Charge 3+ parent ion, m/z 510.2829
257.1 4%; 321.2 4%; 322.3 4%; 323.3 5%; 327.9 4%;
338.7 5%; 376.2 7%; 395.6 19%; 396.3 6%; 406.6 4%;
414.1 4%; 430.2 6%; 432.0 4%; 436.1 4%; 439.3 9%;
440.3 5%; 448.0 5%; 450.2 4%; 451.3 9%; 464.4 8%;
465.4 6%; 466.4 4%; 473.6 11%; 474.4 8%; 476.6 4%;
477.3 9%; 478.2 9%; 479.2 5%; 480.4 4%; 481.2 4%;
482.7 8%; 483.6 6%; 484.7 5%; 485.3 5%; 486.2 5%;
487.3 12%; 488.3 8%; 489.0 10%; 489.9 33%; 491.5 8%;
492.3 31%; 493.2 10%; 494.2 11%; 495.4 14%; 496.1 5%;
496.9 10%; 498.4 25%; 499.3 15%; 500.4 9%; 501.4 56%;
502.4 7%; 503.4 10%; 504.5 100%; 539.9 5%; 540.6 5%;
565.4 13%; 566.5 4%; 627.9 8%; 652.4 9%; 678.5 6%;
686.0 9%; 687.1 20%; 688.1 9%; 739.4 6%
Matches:
1. [TMTpro]-AHYNSSNK[TMTpro] [almost certain]
Modifications: a TMTpro tag on the N-terminus and a TMTpro tag on K8
Chemical formula: C54[13C]14H107N15[15N]4O20
Monoisotopic mass: 1527.8291 Da
Mass error: -1.4 ppm
Backbone bonds with an ion: 5 of 7
From protein: Glutaryl-CoA dehydrogenase, mitochondrial (GCDH, Q92947)
Protein's organism: Homo sapiens
Residues whose order the peaks leave open: H2-N4
Explained peaks: 376.2 [b1]; 395.6 [b4^2]; 439.3 [b5^2]; 451.3 [y1]; 485.3 [a2]; 495.4 [b2-18]; 504.5 [p-18^3]; 565.4 [y2]; 566.5 [y2 13C]; 652.4 [y3]; 739.4 [y4]

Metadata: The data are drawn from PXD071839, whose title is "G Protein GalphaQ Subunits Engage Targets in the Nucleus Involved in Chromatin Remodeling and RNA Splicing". organism=Homo sapiens. The digesting enzyme was trypsin. The peptide ions were fragmented by CID; the mass spectrometer was Orbitrap Fusion. Fragments were measured at unit resolution, so match them within 0.5 m/z.